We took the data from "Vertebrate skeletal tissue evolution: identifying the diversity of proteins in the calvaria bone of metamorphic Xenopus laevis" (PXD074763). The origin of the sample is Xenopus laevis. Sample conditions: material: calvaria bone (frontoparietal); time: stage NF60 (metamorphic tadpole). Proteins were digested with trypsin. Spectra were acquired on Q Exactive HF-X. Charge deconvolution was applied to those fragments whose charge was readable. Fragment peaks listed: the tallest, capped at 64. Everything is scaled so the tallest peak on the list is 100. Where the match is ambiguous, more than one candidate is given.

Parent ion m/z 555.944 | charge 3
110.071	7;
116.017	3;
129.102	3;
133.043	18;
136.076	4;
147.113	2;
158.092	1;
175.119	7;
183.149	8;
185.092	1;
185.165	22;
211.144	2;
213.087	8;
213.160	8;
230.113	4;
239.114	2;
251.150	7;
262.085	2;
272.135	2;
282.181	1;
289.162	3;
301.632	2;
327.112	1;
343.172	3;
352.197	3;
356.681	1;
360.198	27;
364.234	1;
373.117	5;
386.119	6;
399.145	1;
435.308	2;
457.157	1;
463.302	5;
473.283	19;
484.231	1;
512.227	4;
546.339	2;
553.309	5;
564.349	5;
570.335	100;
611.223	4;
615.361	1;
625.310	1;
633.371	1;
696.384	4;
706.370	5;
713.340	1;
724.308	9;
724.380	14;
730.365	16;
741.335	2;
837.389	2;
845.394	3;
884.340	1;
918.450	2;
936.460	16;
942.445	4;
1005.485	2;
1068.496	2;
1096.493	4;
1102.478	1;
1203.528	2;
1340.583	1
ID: VILHTC(cam)PDC(cam)PIANR (prob. 99%)
Monoisotopic mass: 1664.8127 Da | Explained intensity: 87% | Bond coverage: 12 of 13 | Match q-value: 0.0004
Fragment ions: 110.071: immonium H; 133.043: immonium C(cam); 158.092: y1-NH3+; 175.119: y1+; 183.149: internal PI-CO; 185.092: internal PD-CO; 185.165: a2+; 211.144: internal PI; 213.087: internal PD; 213.160: b2+; 239.114: internal HT; 251.150: internal LH; 262.085: internal TC(cam); 272.135: y2-NH3+; 282.181: internal PIA; 289.162: y2+; 343.172: y3-NH3+; 352.197: internal LHT; 360.198: y3+; 364.234: internal ILH; 373.117: internal C(cam)PD; 399.145: internal HTC(cam); 435.308: a4+; 463.302: b4+; 473.283: y4+; 512.227: internal LHTC(cam); 546.339: b5-H2O+; 553.309: y5-NH3+; 564.349: b5+; 570.335: y5+; 696.384: a6+; 706.370: b6-H2O+; 713.340: y6-NH3+; 724.380: b6+; 730.365: y6+; 845.394: y7+; 918.450: b8-H2O+; 936.460: b8+; 942.445: y8+; 1068.496: a9+; 1096.493: b9+; 1102.478: y9+; 1203.528: y10+; 1340.583: y11+